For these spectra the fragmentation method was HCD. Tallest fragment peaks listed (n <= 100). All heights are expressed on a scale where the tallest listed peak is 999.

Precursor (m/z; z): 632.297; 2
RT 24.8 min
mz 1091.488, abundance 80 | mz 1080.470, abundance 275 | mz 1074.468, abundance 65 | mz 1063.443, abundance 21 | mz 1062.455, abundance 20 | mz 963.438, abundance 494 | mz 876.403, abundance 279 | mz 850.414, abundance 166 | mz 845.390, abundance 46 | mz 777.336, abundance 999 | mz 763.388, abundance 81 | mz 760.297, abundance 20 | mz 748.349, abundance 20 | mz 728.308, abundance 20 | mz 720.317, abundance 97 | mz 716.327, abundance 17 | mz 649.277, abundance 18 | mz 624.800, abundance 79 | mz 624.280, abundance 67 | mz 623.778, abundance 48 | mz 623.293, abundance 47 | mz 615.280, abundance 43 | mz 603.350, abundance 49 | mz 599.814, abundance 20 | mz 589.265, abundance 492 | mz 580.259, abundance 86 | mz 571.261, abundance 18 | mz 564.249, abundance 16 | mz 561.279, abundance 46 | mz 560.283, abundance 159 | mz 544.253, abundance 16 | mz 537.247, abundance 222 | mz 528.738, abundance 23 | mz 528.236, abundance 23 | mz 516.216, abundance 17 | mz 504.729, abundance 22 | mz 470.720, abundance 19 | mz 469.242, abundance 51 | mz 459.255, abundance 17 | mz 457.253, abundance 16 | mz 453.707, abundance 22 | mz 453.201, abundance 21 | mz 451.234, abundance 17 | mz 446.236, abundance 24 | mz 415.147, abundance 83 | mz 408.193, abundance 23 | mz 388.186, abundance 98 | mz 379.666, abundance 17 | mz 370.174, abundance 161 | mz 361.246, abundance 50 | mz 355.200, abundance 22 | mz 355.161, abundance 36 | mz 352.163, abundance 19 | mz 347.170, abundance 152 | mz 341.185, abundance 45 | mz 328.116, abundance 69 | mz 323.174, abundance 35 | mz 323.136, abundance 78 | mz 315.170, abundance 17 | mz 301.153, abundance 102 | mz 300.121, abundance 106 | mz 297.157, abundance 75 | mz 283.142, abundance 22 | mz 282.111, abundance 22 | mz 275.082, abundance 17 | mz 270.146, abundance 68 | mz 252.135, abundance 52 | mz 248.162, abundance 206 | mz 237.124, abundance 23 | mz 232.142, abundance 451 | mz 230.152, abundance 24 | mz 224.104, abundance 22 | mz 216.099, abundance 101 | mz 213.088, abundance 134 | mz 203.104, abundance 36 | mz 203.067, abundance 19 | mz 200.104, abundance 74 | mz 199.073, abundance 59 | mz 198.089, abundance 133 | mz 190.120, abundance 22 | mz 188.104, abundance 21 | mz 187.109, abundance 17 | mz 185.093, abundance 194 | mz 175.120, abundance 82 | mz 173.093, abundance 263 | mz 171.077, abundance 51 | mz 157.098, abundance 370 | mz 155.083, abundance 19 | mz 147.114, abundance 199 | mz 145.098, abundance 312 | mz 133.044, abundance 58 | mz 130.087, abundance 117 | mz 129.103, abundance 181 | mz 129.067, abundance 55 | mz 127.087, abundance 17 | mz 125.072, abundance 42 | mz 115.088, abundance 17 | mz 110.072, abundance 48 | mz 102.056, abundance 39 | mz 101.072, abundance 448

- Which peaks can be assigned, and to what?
  175.120 (y1) | 232.142 (y2) | 347.170 (y3) | 446.236 (y4) | 560.283 (y5) | 720.317 (y6) | 777.336 (y7) | 876.403 (y8) | 963.438 (y9) | 1091.488 (y10) | 173.093 (b2) | 301.153 (b3) | 388.186 (b4) | 1074.468 (y10-NH3) | 537.247 (y10-H2O 2+) | 155.083 (b2-H2O) | 283.142 (b3-H2O) | 370.174 (b4-H2O) | 469.242 (b5-H2O) | 145.098 (a2) | 623.293 (precursor-H2O 2+) | 623.778 (precursor-NH3 2+) | 129.103 (int VG-CO) | 157.098 (int VG) | 187.109 (int SV) | 188.104 (int QS-CO) | 198.089 (int QS-H2O) | 200.104 (int AQ) | 216.099 (int QS) | 275.082 (int C(+57.02)N) | 297.157 (int QSV-H2O) | 315.170 (int QSV) | 101.072 (imm(Q)) | 133.044 (imm(C(cam))) | 624.280 (precursor-NH3 2+ 13C)

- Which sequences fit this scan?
  TAQSVGC(+57.02)NVDGR, almost certain
Probably co-isolated: SPDDSC(+57.02)NQLTK (2+, m/z 632.78): 147.114 (y1) | 185.093 (b2) | 248.162 (y2) | 300.121 (b3) | 361.246 (y3) | 415.147 (b4) | 603.350 (y5) | 850.414 (y7) | 1080.470 (y9)